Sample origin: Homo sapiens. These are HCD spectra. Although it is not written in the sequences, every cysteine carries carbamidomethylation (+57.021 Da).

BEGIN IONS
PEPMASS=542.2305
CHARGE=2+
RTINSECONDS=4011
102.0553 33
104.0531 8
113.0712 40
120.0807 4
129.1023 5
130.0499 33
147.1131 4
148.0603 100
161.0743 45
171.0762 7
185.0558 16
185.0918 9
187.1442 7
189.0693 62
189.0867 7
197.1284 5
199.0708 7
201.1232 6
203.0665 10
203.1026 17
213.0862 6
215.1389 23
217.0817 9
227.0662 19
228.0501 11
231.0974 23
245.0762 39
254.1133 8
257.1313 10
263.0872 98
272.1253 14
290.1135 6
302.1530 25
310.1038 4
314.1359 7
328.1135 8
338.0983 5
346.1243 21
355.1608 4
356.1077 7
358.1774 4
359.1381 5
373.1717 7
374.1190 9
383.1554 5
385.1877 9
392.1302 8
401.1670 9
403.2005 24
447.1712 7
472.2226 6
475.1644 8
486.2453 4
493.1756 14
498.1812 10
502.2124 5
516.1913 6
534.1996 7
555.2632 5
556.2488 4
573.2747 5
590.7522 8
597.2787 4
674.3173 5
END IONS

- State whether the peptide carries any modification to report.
  No, there is none to report.

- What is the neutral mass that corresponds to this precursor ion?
  Multiplying (m/z − 1.00728) by 2 gives a neutral mass of 1082.446 Da.

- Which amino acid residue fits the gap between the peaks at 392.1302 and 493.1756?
  They sit 101.0454 apart, and that matches threonine (T) (residue mass 101.0477).

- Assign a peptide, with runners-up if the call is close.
  GMLTSTTEDE, 99%

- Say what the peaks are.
  148.0603: y1, 263.0872: y2, 392.1302: y3, 493.1756: y4, 189.0693: b2, 302.1530: b3, 403.2005: b4, 130.0499: y1-H2O, 245.0762: y2-H2O, 374.1190: y3-H2O, 475.1644: y4-H2O, 385.1877: b4-H2O, 472.2226: b5-H2O, 573.2747: b6-H2O, 674.3173: b7-H2O, 161.0743: a2, 171.0762: internal-TS-H2O, 185.0918: internal-TT-H2O, 187.1442: internal-LT-CO, 189.0867: internal-TS, 197.1284: internal-LT-H2O, 203.1026: internal-TT, 213.0862: internal-TE-H2O, 215.1389: internal-LT, 231.0974: internal-TE, 328.1135: internal-TED-H2O, 346.1243: internal-TED, 447.1712: internal-TTED, 102.0553: E immonium, 104.0531: M immonium

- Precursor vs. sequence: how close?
  Error in ppm: +2.5 (calculated m/z 542.2292).

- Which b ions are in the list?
  b2, b3 and b4.